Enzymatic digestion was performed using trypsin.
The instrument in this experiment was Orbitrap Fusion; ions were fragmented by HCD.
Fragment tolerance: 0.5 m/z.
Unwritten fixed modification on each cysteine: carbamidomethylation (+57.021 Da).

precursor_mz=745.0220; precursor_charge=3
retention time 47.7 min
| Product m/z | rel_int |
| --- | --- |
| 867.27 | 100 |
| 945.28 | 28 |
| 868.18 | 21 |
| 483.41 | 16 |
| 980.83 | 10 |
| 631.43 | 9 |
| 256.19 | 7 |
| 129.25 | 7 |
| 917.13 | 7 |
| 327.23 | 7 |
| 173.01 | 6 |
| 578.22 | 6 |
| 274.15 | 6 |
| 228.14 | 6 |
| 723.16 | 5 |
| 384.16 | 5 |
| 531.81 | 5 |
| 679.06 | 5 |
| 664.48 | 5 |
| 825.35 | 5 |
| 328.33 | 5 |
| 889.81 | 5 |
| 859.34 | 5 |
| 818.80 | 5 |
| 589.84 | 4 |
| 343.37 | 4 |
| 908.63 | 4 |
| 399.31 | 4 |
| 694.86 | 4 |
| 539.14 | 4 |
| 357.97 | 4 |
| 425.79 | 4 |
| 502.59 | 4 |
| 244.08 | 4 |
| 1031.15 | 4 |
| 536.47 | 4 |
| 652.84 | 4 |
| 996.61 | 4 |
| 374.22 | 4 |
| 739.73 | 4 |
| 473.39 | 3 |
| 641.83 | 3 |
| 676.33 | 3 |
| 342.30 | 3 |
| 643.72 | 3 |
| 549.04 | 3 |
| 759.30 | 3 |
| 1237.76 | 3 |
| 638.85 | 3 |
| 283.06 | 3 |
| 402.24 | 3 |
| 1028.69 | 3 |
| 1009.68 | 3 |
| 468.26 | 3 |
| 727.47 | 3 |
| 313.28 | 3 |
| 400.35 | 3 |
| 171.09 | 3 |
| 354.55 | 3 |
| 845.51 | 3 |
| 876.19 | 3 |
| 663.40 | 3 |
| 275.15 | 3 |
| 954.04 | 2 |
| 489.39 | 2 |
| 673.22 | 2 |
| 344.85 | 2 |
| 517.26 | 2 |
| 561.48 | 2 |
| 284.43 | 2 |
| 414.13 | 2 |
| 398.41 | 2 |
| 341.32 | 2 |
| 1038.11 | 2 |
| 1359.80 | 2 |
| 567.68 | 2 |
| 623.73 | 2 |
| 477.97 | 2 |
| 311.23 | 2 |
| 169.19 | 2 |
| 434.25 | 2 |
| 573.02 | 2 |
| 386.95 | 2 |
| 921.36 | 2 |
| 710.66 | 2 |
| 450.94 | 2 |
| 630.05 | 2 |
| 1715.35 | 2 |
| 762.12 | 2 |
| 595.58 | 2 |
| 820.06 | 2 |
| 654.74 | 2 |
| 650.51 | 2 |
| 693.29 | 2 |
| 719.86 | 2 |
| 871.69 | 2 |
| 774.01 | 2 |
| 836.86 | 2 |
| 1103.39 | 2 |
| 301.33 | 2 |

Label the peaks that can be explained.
[(867.27, "y15++"), (945.28, "y17++"), (980.83, "y18++"), (631.43, "y6"), (256.19, "b3-H2O"), (327.23, "b4-H2O"), (173.01, "b2"), (274.15, "b3"), (384.16, "b5-H2O"), (825.35, "b9"), (1031.15, "y19++"), (402.24, "b5"), (762.12, "y13++")]

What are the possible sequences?
- DGTAGVPLNRYAEEEGAEAQR: almost certain